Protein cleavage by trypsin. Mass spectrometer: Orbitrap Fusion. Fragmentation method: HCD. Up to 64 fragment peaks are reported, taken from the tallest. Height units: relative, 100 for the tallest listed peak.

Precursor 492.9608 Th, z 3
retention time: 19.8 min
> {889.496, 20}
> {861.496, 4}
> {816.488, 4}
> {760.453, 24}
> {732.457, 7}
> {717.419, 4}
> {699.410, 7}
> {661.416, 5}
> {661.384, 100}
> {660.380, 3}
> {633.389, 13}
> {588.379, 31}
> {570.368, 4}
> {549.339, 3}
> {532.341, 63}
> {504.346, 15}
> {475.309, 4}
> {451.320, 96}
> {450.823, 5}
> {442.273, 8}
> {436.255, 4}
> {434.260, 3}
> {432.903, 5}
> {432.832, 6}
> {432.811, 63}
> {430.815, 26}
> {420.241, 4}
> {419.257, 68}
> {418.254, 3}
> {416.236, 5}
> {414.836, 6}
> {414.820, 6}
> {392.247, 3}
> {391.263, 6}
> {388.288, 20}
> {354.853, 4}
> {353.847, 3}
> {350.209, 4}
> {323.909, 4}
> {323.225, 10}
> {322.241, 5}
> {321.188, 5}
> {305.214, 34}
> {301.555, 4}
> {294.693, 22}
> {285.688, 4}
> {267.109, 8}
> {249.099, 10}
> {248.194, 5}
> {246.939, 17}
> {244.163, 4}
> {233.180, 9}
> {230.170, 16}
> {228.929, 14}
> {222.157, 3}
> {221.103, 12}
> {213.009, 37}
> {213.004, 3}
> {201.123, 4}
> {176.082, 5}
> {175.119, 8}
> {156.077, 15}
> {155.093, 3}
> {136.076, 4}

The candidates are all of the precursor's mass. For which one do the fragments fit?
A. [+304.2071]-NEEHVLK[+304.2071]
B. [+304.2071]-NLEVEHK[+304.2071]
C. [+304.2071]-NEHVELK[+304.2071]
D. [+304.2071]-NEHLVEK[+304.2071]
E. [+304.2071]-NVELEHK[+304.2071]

Candidate B: [+304.2071]-NLEVEHK[+304.2071]. Matched fragment ions of the b and y series: 2 for A, 10 for B, 2 for C, 2 for D and 7 for E.

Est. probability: 99%
Labelled peaks: y1+ (451.320), y2+ (588.379), y2++ (294.693), y3+ (717.419), y4+ (816.488), b1+ (419.257), b2+ (532.341), b3+ (661.384), b4+ (760.453), b5+ (889.496), y2-H2O+ (570.368), y3-H2O+ (699.410), y3-H2O++ (350.209), a1+ (391.263), a2+ (504.346), a3+ (633.389), a4+ (732.457), a5+ (861.496), EH-H2O internal (249.099), EH internal (267.109), intact tag (305.214)